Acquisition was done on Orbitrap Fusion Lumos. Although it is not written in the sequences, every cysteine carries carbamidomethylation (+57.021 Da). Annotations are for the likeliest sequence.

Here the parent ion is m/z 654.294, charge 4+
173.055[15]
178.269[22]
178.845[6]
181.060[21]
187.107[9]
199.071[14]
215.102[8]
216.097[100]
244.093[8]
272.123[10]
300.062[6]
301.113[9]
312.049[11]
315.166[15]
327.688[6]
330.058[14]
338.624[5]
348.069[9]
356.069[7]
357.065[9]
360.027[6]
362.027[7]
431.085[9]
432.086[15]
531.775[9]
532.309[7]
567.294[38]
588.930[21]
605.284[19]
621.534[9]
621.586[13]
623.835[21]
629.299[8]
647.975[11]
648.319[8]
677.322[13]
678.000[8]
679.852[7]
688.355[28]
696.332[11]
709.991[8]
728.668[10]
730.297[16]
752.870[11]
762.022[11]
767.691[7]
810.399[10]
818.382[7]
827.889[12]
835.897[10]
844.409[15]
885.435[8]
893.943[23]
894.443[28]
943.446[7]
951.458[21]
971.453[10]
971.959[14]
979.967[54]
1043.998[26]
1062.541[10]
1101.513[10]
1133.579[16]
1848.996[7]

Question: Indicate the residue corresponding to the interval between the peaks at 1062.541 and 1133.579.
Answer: Taking the difference yields 71.038, in agreement with alanine (A), residue mass 71.037.

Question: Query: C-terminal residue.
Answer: K (lysine).

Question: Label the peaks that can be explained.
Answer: 173.06 = internal DG, 187.11 = internal VD-CO, 199.07 = b(2)-NH3, 215.10 = internal VD, 216.10 = b(2), 244.09 = internal NE, 272.12 = internal VDG, 301.11 = internal DGAG, 315.17 = b(3), 531.78 = y(9) 2+, 532.31 = y(4), 567.29 = y(10) 2+, 623.84 = y(11) 2+, 688.36 = y(12) 2+, 709.99 = y(19) 3+, 730.30 = b(8), 844.41 = y(15)-H3PO4 2+, 893.94 = y(16)-H3PO4 2+, 894.44 = y(16)-H3PO4 2+ isotope, 951.46 = y(17)-H3PO4 2+, 979.97 = y(18)-H3PO4 2+, 1044.00 = y(20)-H3PO4 2+, 1062.54 = y(9), 1101.51 = y(21)-H3PO4 2+, 1133.58 = y(10)

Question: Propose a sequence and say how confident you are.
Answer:
* SQVDGAGDVS[Phospho]NEEIAADDTKKQEK [firm]

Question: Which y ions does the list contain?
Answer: y4, y9, y10, y11, y12 and y19.